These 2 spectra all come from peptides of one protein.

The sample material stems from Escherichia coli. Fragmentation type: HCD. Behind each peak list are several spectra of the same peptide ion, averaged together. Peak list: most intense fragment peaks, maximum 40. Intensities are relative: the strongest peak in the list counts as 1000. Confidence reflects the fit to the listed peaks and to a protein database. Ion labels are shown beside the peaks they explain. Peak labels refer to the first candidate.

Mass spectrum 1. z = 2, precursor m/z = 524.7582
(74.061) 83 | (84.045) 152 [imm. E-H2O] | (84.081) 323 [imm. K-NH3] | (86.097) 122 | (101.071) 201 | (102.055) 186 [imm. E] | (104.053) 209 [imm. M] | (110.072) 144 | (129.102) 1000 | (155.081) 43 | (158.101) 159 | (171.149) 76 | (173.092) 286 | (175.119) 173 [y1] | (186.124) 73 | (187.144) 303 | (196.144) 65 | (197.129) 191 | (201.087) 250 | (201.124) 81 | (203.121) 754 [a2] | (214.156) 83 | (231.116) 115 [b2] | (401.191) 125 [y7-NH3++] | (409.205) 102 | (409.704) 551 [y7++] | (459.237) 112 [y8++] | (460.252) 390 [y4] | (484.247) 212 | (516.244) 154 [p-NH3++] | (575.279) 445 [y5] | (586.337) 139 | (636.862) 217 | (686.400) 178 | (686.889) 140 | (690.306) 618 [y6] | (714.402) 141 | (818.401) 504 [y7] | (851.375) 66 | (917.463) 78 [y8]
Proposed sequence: MVKDN[+0.9840]GVER (0.99)

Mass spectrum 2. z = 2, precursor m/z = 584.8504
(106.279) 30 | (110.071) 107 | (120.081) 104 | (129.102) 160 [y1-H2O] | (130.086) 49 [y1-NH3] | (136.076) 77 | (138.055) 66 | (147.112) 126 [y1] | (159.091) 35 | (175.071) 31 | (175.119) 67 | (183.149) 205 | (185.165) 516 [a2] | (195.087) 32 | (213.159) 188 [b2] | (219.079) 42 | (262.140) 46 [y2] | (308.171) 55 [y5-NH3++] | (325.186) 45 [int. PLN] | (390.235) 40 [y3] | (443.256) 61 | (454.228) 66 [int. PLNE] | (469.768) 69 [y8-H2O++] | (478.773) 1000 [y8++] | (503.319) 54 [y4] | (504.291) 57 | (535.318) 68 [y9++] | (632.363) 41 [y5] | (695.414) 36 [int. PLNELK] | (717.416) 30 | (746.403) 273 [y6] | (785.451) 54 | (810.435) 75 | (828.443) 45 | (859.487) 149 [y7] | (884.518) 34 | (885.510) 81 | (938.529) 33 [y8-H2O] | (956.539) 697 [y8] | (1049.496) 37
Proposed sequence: VLPLNELKDK (0.99)

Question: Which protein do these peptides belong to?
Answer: Chromosome partition protein MukB (mukB, P22523).

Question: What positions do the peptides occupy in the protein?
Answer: VLPLNELKDK (147-156), MVKDNGVER (1123-1131).

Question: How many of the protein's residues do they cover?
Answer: Residue count: 19 covered of 1486 total (1%).